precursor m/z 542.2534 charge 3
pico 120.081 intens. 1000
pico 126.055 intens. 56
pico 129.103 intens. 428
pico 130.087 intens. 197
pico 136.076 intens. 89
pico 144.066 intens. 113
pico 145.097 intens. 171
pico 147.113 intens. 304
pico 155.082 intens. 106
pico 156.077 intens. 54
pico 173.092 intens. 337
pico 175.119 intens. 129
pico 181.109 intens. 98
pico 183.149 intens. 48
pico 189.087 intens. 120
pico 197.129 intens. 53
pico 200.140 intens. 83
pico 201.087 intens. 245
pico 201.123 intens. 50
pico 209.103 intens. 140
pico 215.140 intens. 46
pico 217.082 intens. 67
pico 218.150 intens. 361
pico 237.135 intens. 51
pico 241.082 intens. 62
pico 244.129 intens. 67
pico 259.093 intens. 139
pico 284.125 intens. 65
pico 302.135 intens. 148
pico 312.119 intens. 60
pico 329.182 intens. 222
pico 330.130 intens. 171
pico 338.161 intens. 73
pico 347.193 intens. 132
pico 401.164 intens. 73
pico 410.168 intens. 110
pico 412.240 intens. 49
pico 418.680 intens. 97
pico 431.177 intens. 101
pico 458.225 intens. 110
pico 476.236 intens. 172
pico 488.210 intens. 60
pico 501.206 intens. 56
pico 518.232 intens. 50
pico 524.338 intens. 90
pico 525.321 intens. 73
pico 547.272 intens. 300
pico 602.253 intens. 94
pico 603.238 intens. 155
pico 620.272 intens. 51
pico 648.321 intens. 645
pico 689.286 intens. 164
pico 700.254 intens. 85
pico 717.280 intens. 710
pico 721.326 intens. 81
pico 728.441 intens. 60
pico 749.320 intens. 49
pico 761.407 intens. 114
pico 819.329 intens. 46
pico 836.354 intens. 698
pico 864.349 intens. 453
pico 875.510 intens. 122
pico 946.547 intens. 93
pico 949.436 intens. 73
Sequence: DTDRDNFLTAEEAK (prob. 99%)
Chemical formula: C67H105N19O28
Monoisotopic mass: 1623.7376 Da
Mass error: +0.4 ppm
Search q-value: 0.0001
Protein match: ATP-dependent Clp protease proteolytic subunit (clpP, P63785)
Protein's organism: Staphylococcus aureus
Precursor neutral mass: 1623.738 Da
Residues the ladder does not order: D1-T2, D3-R4
Matched peaks:
pico 120.081 intens. 1000 (F immonium)
pico 126.055 intens. 56 (?)
pico 129.103 intens. 428 (y1-18)
pico 130.087 intens. 197 (y1-17)
pico 136.076 intens. 89 (?)
pico 144.066 intens. 113 (?)
pico 145.097 intens. 171 (TA-28 internal)
pico 147.113 intens. 304 (y1)
pico 155.082 intens. 106 (TA-18 internal)
pico 156.077 intens. 54 (?)
pico 173.092 intens. 337 (TA internal)
pico 175.119 intens. 129 (?)
pico 181.109 intens. 98 (?)
pico 183.149 intens. 48 (?)
pico 189.087 intens. 120 (a2)
pico 197.129 intens. 53 (LT-18 internal)
pico 200.140 intens. 83 (y2-18)
pico 201.087 intens. 245 (AE internal)
pico 201.123 intens. 50 (y2-17)
pico 209.103 intens. 140 (?)
pico 215.140 intens. 46 (LT internal)
pico 217.082 intens. 67 (b2)
pico 218.150 intens. 361 (y2)
pico 237.135 intens. 51 (?)
pico 241.082 intens. 62 (EE-18 internal)
pico 244.129 intens. 67 (?)
pico 259.093 intens. 139 (EE internal)
pico 284.125 intens. 65 (TAE-18 internal)
pico 302.135 intens. 148 (TAE internal)
pico 312.119 intens. 60 (AEE-18 internal)
pico 329.182 intens. 222 (y3-18)
pico 330.130 intens. 171 (AEE internal)
pico 338.161 intens. 73 (?)
pico 347.193 intens. 132 (y3)
pico 401.164 intens. 73 (?)
pico 410.168 intens. 110 (?)
pico 412.240 intens. 49 (?)
pico 418.680 intens. 97 (?)
pico 431.177 intens. 101 (TAEE internal)
pico 458.225 intens. 110 (y4-18)
pico 476.236 intens. 172 (y4)
pico 488.210 intens. 60 (b4)
pico 501.206 intens. 56 (DRDN internal)
pico 518.232 intens. 50 (?)
pico 524.338 intens. 90 (?)
pico 525.321 intens. 73 (?)
pico 547.272 intens. 300 (y5)
pico 602.253 intens. 94 (?)
pico 603.238 intens. 155 (b5)
pico 620.272 intens. 51 (?)
pico 648.321 intens. 645 (y6)
pico 689.286 intens. 164 (a6)
pico 700.254 intens. 85 (b6-17)
pico 717.280 intens. 710 (b6)
pico 721.326 intens. 81 (?)
pico 728.441 intens. 60 (?)
pico 749.320 intens. 49 (?)
pico 761.407 intens. 114 (y7)
pico 819.329 intens. 46 (?)
pico 836.354 intens. 698 (a7)
pico 864.349 intens. 453 (b7)
pico 875.510 intens. 122 (?)
pico 946.547 intens. 93 (?)
pico 949.436 intens. 73 (?)

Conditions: Species of origin: Staphylococcus aureus. The sample: strain: SA191REV (sequence type 239); material: cells; medium: LB. Cleaved with trypsin. Measured on Q Exactive HF.